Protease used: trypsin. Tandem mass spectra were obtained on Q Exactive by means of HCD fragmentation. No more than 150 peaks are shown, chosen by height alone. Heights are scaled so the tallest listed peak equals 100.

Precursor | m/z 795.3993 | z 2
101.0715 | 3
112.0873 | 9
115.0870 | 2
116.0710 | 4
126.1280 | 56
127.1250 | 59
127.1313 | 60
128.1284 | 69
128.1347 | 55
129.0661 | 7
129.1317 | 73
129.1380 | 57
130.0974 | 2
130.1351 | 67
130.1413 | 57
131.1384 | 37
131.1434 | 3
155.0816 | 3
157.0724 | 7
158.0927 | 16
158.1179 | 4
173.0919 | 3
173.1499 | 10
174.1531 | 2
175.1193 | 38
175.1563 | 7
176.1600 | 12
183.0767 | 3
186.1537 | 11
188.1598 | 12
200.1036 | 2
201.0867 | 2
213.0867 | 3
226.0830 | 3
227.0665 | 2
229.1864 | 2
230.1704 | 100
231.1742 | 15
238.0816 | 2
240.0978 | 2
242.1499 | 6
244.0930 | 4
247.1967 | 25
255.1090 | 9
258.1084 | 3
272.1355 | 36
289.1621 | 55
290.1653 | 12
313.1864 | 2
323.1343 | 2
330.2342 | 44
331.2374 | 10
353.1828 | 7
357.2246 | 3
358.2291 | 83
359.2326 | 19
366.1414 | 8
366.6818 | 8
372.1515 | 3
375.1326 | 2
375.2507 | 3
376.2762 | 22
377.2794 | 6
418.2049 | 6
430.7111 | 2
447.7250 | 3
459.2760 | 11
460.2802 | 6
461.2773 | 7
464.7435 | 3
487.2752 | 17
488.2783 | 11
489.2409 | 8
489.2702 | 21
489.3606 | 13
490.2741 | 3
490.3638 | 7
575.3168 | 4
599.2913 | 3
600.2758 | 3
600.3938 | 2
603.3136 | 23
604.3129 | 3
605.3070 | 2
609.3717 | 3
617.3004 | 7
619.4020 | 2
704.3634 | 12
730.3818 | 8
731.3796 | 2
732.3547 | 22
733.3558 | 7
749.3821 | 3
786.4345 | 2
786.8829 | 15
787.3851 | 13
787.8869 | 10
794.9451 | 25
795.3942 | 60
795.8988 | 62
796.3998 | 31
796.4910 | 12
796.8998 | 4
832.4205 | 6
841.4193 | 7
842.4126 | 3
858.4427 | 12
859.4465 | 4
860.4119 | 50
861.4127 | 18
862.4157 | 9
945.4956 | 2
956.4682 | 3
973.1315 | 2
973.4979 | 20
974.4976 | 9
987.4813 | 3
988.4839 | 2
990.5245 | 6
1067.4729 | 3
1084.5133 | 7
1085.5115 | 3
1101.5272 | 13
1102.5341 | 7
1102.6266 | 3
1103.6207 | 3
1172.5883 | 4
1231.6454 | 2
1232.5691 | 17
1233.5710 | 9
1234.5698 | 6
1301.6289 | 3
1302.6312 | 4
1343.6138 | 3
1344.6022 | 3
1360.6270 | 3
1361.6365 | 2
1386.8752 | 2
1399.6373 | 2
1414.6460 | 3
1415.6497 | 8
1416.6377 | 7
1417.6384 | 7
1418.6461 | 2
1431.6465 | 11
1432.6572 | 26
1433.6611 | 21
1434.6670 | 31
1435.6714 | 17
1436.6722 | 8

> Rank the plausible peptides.
[TMT6plex]-QMNEQLQAENR, confident

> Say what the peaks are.
230.1704: cleaved tag; 358.2291: b1; 129.1317: tag reporter; 128.1284: tag reporter; 130.1351: tag reporter; 795.8988: prec++ 13C; 795.3942: prec++; 127.1313: tag reporter; 127.1250: tag reporter; 129.1380: tag reporter; 130.1413: tag reporter; 126.1280: tag reporter; 128.1347: tag reporter; 289.1621: y2; 860.4119: b5; 330.2342: a1; 175.1193: y1; 131.1384: tag reporter; 272.1355: y2-NH3; 796.3998: prec++ 13C2; 603.3136: b3; 732.3547: b4; 489.2702: b2; 973.4979: b6; 359.2326: b1 13C; 861.4127: b5 13C; 1232.5691: y10; 158.0927: y1-NH3; 786.8829: prec-NH3++; 231.1742: cleaved tag 13C; 787.3851: prec-NH3++ 13C; 1101.5272: y9; 858.4427: y7; 290.1653: y2 13C; 704.3634: a4; 787.8869: prec-NH3++ 13C2; 331.2374: a1 13C; 112.0873: R-NH3 immonium; 974.4976: b6 13C; 862.4157: b5 13C2; 1233.5710: y10 13C; 730.3818: y6; 489.2409: y4; 841.4193: y7-NH3; 617.3004: y5; 1102.5341: y9 13C; 461.2773: a2; 733.3558: b4 13C; 242.1499: int(QL); 832.4205: a5; 1234.5698: y10 13C2; 418.2049: y3; 244.0930: int(NE); 1172.5883: b8; 575.3168: a3; 796.8998: prec++ 13C3; 859.4465: y7 13C; 1302.6312: b9 13C; 987.4813: y8; 599.2913: y5-H2O; 490.2741: b2 13C; 604.3129: b3 13C; 956.4682: b6-NH3; 131.1434: tag reporter; 258.1084: int(EQ); 173.0919: int(AE-CO); 600.2758: y5-NH3; 101.0715: Q immonium; 226.0830: int(NE-H2O); 372.1515: int(NEQ); 1301.6289: b9; 183.0767: int(AE-H2O); 731.3796: y6 13C; 375.1326: int(MNE); 988.4839: y8 13C; 201.0867: int(AE); 240.0978: int(EQ-H2O); 313.1864: int(LQA); 200.1036: int(QA)

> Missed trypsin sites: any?
No.

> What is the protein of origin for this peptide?
Protein phosphatase 1 regulatory subunit (Ppp1r12b, A6H644), residues 961 to 971.

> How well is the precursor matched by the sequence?
The theoretical value, m/z 795.3988, yields a relative error of +0.6 ppm.

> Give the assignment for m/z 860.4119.
Ion: b5. m/z: 860.4119. Corresponds to the first 5 residues (QMNEQ), charge 1+.